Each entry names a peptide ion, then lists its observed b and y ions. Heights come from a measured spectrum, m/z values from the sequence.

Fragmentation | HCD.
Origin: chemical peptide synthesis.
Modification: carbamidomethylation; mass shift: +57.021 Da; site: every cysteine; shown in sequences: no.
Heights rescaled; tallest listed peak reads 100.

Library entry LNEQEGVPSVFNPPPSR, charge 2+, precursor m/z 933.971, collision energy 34
175.119 18 y(1)+
228.134 12 b(2)+
357.177 12 b(3)+
456.257 9 y(4)+
553.309 42 y(5)+
667.352 7 y(6)+
814.421 7 y(7)+
1097.574 100 y(10)+
1253.664 6 y(12)+

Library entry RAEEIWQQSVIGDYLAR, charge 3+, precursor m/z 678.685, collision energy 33
175.119 23 y(1)+
246.156 5 y(2)+
319.169 3 y(5)++
359.240 4 y(3)+
393.201 14 b(6)++
457.230 5 b(7)++
486.231 31 b(4)+
521.259 5 b(8)++
522.303 35 y(4)+
561.301 1 y(10)++
564.775 5 b(9)++
599.315 86 b(5)+
637.330 12 y(5)+
670.852 2 b(11)++
694.352 83 y(6)+
785.394 54 b(6)+
807.436 100 y(7)+
906.504 21 y(8)+
913.453 40 b(7)+
993.536 40 y(9)+
1041.511 9 b(8)+
1121.595 18 y(10)+
1128.543 11 b(9)+
1227.612 12 b(10)+

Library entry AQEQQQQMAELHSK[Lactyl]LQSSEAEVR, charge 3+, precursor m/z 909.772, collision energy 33
175.119 63 y(1)+
200.103 100 b(2)+
274.187 43 y(2)+
329.146 43 b(3)+
403.230 5 y(3)+
457.204 16 b(4)+
474.267 23 y(4)+
585.263 17 b(5)+
603.310 8 y(5)+
690.342 15 y(6)+
713.321 6 b(6)+
721.865 37 y(12)++
777.374 54 y(7)+
778.407 19 y(13)++
841.380 5 b(7)+
842.929 18 y(14)++
878.447 50 y(15)++
905.432 52 y(8)+
943.967 32 y(16)++
1007.997 19 y(17)++
1018.516 53 y(9)+
1063.003 25 b(18)++
1072.026 14 y(18)++
1136.055 8 y(19)++
1200.085 8 y(20)++
1218.632 31 y(10)+
1264.606 22 y(21)++
1305.664 94 y(11)+
1442.723 58 y(12)+
1555.807 22 y(13)+
1684.850 9 y(14)+
1755.887 11 y(15)+
1886.928 11 y(16)+

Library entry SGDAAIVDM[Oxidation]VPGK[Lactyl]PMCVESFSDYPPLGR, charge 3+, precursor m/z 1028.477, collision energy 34
145.061 1 b(2)+
175.119 21 y(1)+
232.140 19 y(2)+
260.088 7 b(3)+
270.169 2 y(5)++
331.125 8 b(4)+
345.224 2 y(3)+
402.162 41 b(5)+
442.277 17 y(4)+
515.246 27 b(6)+
539.330 100 y(5)+
614.314 12 b(7)+
702.393 55 y(6)+
729.341 16 b(8)+
817.420 11 y(7)+
904.452 33 y(8)+
1006.466 4 y(17)++
1051.521 18 y(9)+
1138.553 31 y(10)+
1267.595 36 y(11)+
1366.664 15 y(12)+
1377.153 10 y(24)++

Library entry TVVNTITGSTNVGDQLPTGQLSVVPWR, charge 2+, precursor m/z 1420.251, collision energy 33
175.119 38 y(1)+
201.123 25 b(2)+
414.235 12 b(4)+
458.251 100 y(3)+
515.282 14 b(5)+
557.319 29 y(4)+
1239.684 31 y(11)+

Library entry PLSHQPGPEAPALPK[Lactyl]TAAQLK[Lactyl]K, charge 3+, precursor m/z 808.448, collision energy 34
147.113 13 y(1)+
211.144 5 b(2)+
298.176 15 b(3)+
347.229 15 y(2)+
460.313 10 y(3)+
472.235 14 b(9)++
507.754 37 b(10)++
556.280 20 b(11)++
563.294 35 b(5)+
564.835 66 y(9)++
588.372 8 y(4)+
591.799 12 b(12)++
621.377 7 y(10)++
659.409 13 y(5)+
660.346 3 b(6)+
705.422 2 y(12)++
717.368 8 b(7)+
730.446 8 y(6)+
831.493 32 y(7)+
943.463 11 b(9)+
1014.500 32 b(10)+
1031.609 11 y(8)+
1128.662 100 y(9)+
1182.590 20 b(12)+
1241.746 6 y(10)+
1295.674 19 b(13)+
1312.783 4 y(11)+
1409.836 7 y(12)+

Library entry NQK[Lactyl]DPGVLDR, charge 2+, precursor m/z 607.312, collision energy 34
175.119 21 y(1)+
243.109 11 b(2)+
290.146 3 y(2)+
328.690 4 y(6)++
386.203 1 y(7)++
403.230 8 y(3)+
443.225 7 b(3)+
486.261 1 y(8)++
502.298 1 y(4)+
550.291 1 y(9)++
558.252 1 b(4)+
559.320 5 y(5)+
656.373 100 y(6)+
712.326 1 b(6)+
771.400 15 y(7)+
811.394 1 b(7)+
971.516 14 y(8)+

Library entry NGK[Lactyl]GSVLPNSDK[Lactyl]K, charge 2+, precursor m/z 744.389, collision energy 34
147.113 12 y(1)+
172.072 5 b(2)+
347.229 24 y(2)+
372.188 40 b(3)+
429.209 12 b(4)+
462.256 5 y(3)+
516.241 2 b(5)+
549.288 8 y(4)+
571.278 6 b(11)++
663.331 4 y(5)+
760.384 100 y(6)+
873.468 31 y(7)+
972.536 8 y(8)+
1059.568 8 y(9)+
1116.589 38 y(10)+

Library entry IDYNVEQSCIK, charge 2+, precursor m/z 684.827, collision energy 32
147.113 25 y(1)+
229.118 82 b(2)+
260.197 10 y(2)+
392.182 10 b(3)+
420.228 16 y(3)+
432.218 3 y(7)++
489.240 2 y(8)++
506.225 17 b(4)+
507.260 39 y(4)+
570.771 2 y(9)++
605.293 6 b(5)+
635.318 37 y(5)+
734.336 1 b(6)+
764.361 100 y(6)+
863.429 55 y(7)+
977.472 48 y(8)+
1109.457 1 b(9)+
1140.535 30 y(9)+
1255.562 26 y(10)+

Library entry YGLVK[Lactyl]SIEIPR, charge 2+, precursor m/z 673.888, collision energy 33
175.119 64 y(1)+
221.092 46 b(2)+
272.172 21 y(2)+
334.176 34 b(3)+
385.256 17 y(3)+
507.303 7 y(8)++
514.298 12 y(4)+
627.382 16 y(5)+
714.414 76 y(6)+
914.531 100 y(7)+
1013.599 33 y(8)+
1183.704 8 y(10)+